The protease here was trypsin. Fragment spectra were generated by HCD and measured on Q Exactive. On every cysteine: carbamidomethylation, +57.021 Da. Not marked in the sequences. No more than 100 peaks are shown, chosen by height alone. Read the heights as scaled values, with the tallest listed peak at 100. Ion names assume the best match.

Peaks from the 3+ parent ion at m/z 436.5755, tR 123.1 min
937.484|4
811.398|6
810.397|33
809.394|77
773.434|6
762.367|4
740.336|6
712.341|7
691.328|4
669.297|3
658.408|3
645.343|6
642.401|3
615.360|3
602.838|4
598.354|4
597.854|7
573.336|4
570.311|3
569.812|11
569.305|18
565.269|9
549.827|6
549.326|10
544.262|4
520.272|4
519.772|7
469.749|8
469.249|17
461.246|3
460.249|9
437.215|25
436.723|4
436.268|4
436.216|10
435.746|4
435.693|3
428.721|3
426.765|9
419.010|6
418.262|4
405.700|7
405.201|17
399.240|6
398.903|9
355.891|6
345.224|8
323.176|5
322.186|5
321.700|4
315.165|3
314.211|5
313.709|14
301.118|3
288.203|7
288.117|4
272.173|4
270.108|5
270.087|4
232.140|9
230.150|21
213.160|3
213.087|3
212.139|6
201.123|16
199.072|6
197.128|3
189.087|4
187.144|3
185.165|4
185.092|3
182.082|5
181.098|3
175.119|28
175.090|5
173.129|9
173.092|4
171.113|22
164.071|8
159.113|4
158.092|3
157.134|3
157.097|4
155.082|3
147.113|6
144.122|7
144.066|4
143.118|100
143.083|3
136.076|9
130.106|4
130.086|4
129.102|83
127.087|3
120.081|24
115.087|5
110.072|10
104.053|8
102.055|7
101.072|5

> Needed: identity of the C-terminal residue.
Arginine (R)

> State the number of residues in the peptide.
Its length is 12 residues.

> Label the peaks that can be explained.
y1 = 175.12, y2 = 232.14, y3(2+) = 181.10, y5 = 565.27, y6 = 712.34, y7 = 809.39, y7(2+) = 405.20, y8 = 937.48, y8(2+) = 469.25, y9(2+) = 519.77, y10(2+) = 569.31, b2 = 171.11, y1-NH3 = 158.09, a2 = 143.12, int. VT-CO = 173.13, int. IV-CO = 185.17, int. VT = 201.12, int. TK-H2O = 212.14, int. IV = 213.16, int. TK = 230.15, imm E = 102.06, imm F = 120.08, a2 iso1 = 144.12, y7(2+) iso1 = 405.70, y8(2+) iso1 = 469.75, y9(2+) iso1 = 520.27, y10(2+) iso1 = 569.81, y10(2+) iso2 = 570.31, y7 iso1 = 810.40, y7 iso2 = 811.40

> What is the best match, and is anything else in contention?
GIVTKPFGFEGR, 0.99